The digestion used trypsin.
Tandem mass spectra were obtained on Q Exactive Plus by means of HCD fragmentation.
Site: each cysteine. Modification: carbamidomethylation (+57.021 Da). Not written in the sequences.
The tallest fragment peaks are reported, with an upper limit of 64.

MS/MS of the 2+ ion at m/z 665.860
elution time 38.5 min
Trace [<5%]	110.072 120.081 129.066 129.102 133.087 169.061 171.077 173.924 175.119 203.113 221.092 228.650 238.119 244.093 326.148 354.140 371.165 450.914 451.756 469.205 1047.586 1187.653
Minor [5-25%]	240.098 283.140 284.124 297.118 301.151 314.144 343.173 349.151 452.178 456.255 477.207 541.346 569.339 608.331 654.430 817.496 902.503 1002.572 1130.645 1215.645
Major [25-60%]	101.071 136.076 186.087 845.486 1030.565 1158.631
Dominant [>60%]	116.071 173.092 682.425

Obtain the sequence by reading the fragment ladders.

For precursor m/z 665.860 and charge 2+: neutral mass 1329.705 Da.

y-ion ladder, read starting at the C-terminus, from H2O plus a proton (19.018):
y1 116.071: +97.053 = P
y2 173.092: +57.021 = G
y3 301.151: +128.059 = Q
End of the y ladder to MH+: 1029.56 = a gap, not read here

We read the b series from the N-terminus, starting from a proton (1.007):
b? 343.173: +342.166 = possibly R + W (order not shown)
b? 456.255: +113.082 = L/I
b? 569.339: +113.084 = L/I
b? 682.425: +113.086 = L/I
b? 845.486: +163.061 = Y
b? 902.503: +57.017 = G
b? 1030.565: +128.062 = Q
b? 1158.631: +128.066 = Q
b? 1215.645: +57.014 = G
Delta (MH+ - H2O - last b): 97.06 = P

Partial sequence: [342.166]LLLYGQQGP. L = Leu or Ile.

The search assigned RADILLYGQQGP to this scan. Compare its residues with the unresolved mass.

RAD accounts for the 342.166 gap (calc. 342.165).
Its calculated mass is 1329.704 Da, and the precursor gives 1329.705.

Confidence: 0.99
Fragment assignments: Q immonium (101.071), y1 (116.071), Y immonium (136.076), y2 (173.092), GQ internal (186.087), YG internal (221.092), y3-H2O (283.140), y3-NH3 (284.124), y3 (301.151), GQQ internal (314.144), b3-NH3 (326.148), b3 (343.173), YGQ internal (349.151), GQQG internal (371.165), b8++ (451.756), b4 (456.255), y5-NH3 (469.205), YGQQ internal (477.207), a5 (541.346), b5 (569.339), b11++ (608.331), a6 (654.430), b6 (682.425), a7 (817.496), b7 (845.486), b8 (902.503), a9 (1002.572), b9 (1030.565), b10 (1158.631), a11 (1187.653), b11 (1215.645)